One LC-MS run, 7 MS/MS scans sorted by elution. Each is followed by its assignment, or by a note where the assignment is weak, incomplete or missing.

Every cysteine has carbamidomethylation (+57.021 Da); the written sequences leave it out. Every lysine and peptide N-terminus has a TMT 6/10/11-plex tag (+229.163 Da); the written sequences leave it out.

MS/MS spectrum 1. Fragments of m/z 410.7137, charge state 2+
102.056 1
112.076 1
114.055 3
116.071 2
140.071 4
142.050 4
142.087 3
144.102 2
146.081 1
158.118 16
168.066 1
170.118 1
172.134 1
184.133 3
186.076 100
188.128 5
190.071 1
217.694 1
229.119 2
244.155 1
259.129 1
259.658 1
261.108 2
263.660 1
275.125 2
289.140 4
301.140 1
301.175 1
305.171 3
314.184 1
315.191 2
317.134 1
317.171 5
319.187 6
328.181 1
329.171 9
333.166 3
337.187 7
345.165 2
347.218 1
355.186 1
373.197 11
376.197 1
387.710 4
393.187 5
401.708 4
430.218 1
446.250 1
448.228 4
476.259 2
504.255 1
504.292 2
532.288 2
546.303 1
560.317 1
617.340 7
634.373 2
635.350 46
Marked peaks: -
Peptide matches: unknown

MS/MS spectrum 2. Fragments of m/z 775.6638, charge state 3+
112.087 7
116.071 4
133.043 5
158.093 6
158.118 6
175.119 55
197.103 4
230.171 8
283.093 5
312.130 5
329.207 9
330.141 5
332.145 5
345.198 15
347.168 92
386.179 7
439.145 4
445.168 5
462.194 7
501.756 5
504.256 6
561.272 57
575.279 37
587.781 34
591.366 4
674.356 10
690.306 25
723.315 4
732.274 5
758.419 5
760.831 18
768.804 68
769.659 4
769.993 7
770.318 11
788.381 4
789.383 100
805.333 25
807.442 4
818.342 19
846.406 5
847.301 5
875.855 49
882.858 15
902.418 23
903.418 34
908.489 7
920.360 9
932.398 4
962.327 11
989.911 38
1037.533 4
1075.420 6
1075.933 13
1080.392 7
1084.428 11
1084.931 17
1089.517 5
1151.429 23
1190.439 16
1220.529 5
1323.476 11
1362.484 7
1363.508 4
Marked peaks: 789.383 [b5], 347.168 [y3], 768.804 [y14^2+], 561.272 [b3], 175.119 [y1], 875.855 [b14^2+], 989.911 [b16^2+], 575.279 [y5], 587.781 [b9^2+], 690.306 [y6], 805.333 [y7], 1151.429 [y10], 818.342 [b13^2+], 760.831 [b12^2+], 882.858 [y16^2+], 345.198 [b1], 1075.933 [b18^2+], 1323.476 [y12], 674.356 [b4], 920.360 [y8], 230.171 [cleaved tag], 769.993 [prec-NH3^3+], 1080.392 [y9], 462.194 [y4], 112.087 [imm(R-NH3)], 386.179 [int(DGRG)], 158.093 [y1-NH3], 445.168 [y4-NH3], 846.406 [b6], 133.043 [imm(C(cam))], 501.756 [b7^2+], 330.141 [y3-NH3], 769.659 [prec-H2O^3+], 932.398 [b15^2+]
Peptide matches:
* DTDLDGRGDACDDDIDGDR | 0.99
Chemical formula: C86[13C]4H142N27[15N]O42S; Share of listed intensity explained: 77%; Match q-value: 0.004; Order not fixed by the main ion series: T2-D3, G8-D9, G17-D18

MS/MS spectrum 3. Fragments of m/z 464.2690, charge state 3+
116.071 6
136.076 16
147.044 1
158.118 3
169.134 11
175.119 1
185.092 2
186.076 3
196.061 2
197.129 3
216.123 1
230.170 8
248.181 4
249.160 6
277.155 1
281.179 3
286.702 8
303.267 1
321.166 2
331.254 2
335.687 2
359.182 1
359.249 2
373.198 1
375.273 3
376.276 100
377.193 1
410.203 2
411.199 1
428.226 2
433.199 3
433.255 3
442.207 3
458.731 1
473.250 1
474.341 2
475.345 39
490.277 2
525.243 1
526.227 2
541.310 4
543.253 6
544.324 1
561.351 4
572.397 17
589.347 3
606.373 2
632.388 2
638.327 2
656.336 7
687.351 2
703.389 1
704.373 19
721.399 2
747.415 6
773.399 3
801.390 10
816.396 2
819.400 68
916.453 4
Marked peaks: 376.276 [y1], 819.400 [b6], 475.345 [y2], 572.397 [y3], 169.134 [int(PV-CO)], 801.390 [b6-H2O], 230.170 [cleaved tag], 286.702 [y3^2+], 916.453 [b7], 197.129 [int(PV)], 359.249 [y1-NH3]
Peptide matches:
* GGCAMLPVK | 0.50

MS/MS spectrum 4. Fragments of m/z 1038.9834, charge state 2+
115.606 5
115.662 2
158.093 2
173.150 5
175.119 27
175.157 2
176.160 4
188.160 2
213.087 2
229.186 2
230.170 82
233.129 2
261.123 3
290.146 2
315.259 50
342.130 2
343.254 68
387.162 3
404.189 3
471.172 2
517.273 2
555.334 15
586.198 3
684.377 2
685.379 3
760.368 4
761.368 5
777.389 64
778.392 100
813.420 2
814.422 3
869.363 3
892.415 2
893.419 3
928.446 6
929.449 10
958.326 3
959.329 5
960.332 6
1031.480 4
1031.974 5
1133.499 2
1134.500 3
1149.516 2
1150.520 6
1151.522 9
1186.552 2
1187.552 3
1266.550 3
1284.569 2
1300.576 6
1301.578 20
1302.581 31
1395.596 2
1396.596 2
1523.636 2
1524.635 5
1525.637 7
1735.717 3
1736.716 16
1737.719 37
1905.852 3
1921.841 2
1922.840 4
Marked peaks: 230.170 [cleaved tag], 343.254 [b1], 777.389 [y6], 315.259 [a1], 175.119 [y1], 555.334 [b3], 1300.576 [b9], 928.446 [b6], 760.368 [y6-NH3], 586.198 [int(PDEED)], 404.189 [y3], 387.162 [y3-NH3], 684.377 [b4], 342.130 [int(PDE)], 471.172 [int(PDEE)], 813.420 [b5], 892.415 [y7], 517.273 [y4], 290.146 [y2], 158.093 [y1-NH3], 1149.516 [y9]
Peptide matches:
* IPDEEDQEDPYLNDR | 0.99
Chemical formula: C85[13C]4H134N21[15N]O35; Share of listed intensity explained: 50%; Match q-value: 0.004; Protein match: Fibulin-1 (Fbln1, Q08879); Order not fixed by the main ion series: P2-D3, Q7-E8, P10-Y11

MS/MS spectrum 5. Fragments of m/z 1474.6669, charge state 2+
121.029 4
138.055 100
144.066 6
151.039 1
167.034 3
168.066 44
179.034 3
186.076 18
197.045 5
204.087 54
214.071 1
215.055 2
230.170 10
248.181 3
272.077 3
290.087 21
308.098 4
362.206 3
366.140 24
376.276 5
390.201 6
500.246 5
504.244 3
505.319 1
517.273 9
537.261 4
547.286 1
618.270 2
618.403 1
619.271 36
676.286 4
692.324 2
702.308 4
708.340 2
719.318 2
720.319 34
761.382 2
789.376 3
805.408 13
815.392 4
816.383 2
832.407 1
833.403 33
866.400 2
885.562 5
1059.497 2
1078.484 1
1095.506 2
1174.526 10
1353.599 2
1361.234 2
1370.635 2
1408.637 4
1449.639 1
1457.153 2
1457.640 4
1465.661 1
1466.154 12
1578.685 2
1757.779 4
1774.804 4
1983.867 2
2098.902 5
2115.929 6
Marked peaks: 619.271 [b3], 720.319 [b4], 833.403 [b5], 805.408 [a5], 1466.154 [prec-NH3^2+], 230.170 [cleaved tag], 1174.526 [b8], 517.273 [y4], 2115.929 [y17], 390.201 [b1], 2098.902 [y17-NH3], 500.246 [y4-NH3], 815.392 [b5-H2O], 1408.637 [b21^2+], 1757.779 [y14-NH3], 1774.804 [y14], 702.308 [b4-H2O], 504.244 [b2], 362.206 [a1], 1059.497 [b7], 816.383 [b5-NH3], 692.324 [a4], 1370.635 [y11], 866.400 [y7], 1095.506 [y9], 1353.599 [y11-NH3], 1578.685 [b11], 1465.661 [prec-H2O^2+], 1078.484 [y9-NH3]
Peptide matches:
* CNDTIPEDFQEFQTQSFDRLDN | 0.99
Chemical formula: C123[13C]4H187N32[15N]O46S; Share of listed intensity explained: 39%; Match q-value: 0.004; Protein match: Thrombospondin-4 (Thbs4, Q9Z1T2); Order not fixed by the main ion series: P6-E7, F9-E11, F12-Q13, T14-Q15, S16-D18, R19-D21

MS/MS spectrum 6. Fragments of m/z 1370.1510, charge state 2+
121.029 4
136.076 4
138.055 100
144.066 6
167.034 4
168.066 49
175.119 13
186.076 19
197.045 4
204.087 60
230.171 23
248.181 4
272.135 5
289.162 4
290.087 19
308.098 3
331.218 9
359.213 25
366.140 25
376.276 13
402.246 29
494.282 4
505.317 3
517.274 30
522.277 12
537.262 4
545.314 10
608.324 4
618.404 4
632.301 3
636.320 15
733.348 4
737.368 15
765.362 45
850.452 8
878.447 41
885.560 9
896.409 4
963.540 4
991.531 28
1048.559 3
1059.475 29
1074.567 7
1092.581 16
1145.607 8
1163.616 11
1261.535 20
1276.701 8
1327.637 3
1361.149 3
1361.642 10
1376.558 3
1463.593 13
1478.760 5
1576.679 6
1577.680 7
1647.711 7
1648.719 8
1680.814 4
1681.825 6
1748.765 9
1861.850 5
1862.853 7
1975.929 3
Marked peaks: 765.362 [b4], 878.447 [b5], 517.274 [y4], 1059.475 [y8], 402.246 [y3], 991.531 [b6], 359.213 [b1], 230.171 [cleaved tag], 1261.535 [y10], 1092.581 [b7], 636.320 [b3], 737.368 [a4], 175.119 [y1], 1463.593 [y12], 522.277 [b2], 1163.616 [b8], 1361.642 [prec-NH3^2+], 1748.765 [y15], 331.218 [a1], 1276.701 [b9], 1145.607 [b8-H2O], 1648.719 [y14 iso1], 850.452 [a5], 1577.680 [y13 iso1], 1074.567 [b7-H2O], 1862.853 [y16 iso1], 1647.711 [y14], 1576.679 [y13], 1681.825 [b13 iso1], 1861.850 [y16], 1478.760 [b11], 272.135 [y2-NH3], 494.282 [a2], 289.162 [y2], 1680.814 [b13], 896.409 [y7], 733.348 [y6], 963.540 [a6], 608.324 [a3], 136.076 [imm(Y)], 1361.149 [prec-H2O^2+], 632.301 [y5], 1376.558 [y11]
Peptide matches:
* EYNELLTAISDSDYYTDDINR | 0.99
Chemical formula: C116[13C]4H180N27[15N]O45; Share of listed intensity explained: 60%; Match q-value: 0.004; Protein match: Exostosin-2 (Ext2, P70428); Order not fixed by the main ion series: S12-D13

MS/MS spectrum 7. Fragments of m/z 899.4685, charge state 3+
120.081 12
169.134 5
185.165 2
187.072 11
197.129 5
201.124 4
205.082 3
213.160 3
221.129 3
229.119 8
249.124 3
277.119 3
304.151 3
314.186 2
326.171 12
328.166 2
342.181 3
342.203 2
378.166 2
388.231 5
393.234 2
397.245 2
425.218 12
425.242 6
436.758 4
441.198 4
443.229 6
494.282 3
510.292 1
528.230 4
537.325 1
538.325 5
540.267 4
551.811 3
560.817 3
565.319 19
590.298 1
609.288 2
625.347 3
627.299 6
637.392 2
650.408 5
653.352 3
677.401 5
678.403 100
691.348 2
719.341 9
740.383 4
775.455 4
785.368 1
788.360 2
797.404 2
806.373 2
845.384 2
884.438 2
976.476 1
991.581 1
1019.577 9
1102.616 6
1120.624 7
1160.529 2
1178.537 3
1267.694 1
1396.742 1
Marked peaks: 678.403 [b4], 565.319 [b3], 326.171 [int(PVE)], 120.081 [imm(F)], 187.072 [y2-H2O], 719.341 [int(PPFTFE)], 1019.577 [b7], 229.119 [int(VE)], 1120.624 [b8], 443.229 [int(PPFT)], 425.242 [int(PVEV)], 1102.616 [b8-H2O], 197.129 [int(PV)], 650.408 [a4], 538.325 [int(PVEVI)], 169.134 [int(PV-CO)], 201.124 [int(IS)], 441.198 [int(DPVE)], 775.455 [b5], 213.160 [int(VI)], 277.119 [int(FE)], 249.124 [int(FT)], 342.181 [int(PPF)], 221.129 [int(FT-CO)], 304.151 [y3], 205.082 [y2], 494.282 [b2], 185.165 [int(VI-CO)], 637.392 [int(PVEVIV)], 342.203 [int(EVI)], 378.166 [int(TFE)], 393.234 [b1], 1267.694 [b9], 1396.742 [b10], 537.325 [a3], 590.298 [int(PPFTF)], 991.581 [a7]
Peptide matches:
* YTALPPFTFESGISDPVEVIVEG | 0.99
Chemical formula: C123[13C]4H191N24[15N]O39; Share of listed intensity explained: 77%; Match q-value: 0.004; Protein match: Alpha-1B-glycoprotein (A1bg, Q19LI2); Order not fixed by the main ion series: P6-F7, S11-I20, E22-G23

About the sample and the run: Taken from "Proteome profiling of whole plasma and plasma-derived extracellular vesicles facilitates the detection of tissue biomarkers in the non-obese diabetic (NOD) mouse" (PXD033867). The specimen is from Mus musculus. Plasma depleted of albumin, transferrin and IgG, TMT 10-plex labelled, peptides fractionated by HiRIEF (IPG 3-10), then LC-MS/MS on Q Exactive HF. Recorded for this sample: strain: NOD; fraction: HiRIEF fraction 01. Digestion enzyme: trypsin. Fragmentation: HCD; instrument: Q Exactive HF.